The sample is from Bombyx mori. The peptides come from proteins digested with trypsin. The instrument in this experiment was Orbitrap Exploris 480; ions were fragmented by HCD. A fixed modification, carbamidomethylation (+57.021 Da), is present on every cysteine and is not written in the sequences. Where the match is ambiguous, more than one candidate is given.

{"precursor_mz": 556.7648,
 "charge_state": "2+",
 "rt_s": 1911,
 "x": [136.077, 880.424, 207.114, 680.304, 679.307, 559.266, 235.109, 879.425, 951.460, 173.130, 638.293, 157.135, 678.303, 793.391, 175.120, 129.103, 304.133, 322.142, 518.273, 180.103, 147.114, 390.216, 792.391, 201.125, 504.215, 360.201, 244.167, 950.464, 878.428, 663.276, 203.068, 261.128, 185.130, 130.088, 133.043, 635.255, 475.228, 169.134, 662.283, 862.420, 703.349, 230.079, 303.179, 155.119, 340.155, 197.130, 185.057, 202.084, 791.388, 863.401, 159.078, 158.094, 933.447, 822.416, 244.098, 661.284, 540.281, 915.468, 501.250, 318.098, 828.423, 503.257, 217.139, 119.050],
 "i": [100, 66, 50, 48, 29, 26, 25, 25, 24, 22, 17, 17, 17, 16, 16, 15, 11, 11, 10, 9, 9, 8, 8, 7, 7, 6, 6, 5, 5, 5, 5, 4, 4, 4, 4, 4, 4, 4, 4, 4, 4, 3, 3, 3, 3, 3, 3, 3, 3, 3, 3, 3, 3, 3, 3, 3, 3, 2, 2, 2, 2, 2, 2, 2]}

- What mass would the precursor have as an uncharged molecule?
  First m/z − 1.00728, then × 2: 1111.515 Da.

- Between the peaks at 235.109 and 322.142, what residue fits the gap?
  The distance between the peaks is 87.033, which fits the residue mass of serine (S), 87.032.

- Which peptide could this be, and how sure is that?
  1. YASICQSQR: 0.99

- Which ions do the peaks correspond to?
  175.120 = y1, 303.179 = y2, 390.216 = y3, 518.273 = y4, 678.303 = y5, 791.388 = y6, 878.428 = y7, 475.228 = y8++, 235.109 = b2, 322.142 = b3, 158.094 = y1-NH3, 501.250 = y4-NH3, 661.284 = y5-NH3, 304.133 = b3-H2O, 207.114 = a2, 133.043 = Imm-C(cam), 136.077 = Imm-Y

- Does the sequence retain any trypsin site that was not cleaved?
  None were missed.